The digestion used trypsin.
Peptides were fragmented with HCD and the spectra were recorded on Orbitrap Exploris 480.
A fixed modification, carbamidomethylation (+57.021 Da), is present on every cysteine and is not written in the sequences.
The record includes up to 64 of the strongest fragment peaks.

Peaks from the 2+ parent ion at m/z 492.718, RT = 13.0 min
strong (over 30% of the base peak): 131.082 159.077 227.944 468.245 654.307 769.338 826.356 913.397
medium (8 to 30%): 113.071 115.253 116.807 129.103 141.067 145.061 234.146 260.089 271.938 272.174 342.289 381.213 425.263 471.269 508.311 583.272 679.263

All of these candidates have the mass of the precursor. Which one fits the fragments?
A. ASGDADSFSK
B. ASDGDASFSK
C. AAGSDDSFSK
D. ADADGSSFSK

The answer is A, ASGDADSFSK.

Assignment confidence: very high
Peak annotations:
  129.10 y1-H2O
  131.08 a2
  141.07 b2-H2O
  145.06 internal SG
  159.08 b2
  234.15 y2
  260.09 internal SGD
  381.21 y3
  468.25 y4
  583.27 y5
  654.31 y6
  769.34 y7
  826.36 y8
  913.40 y9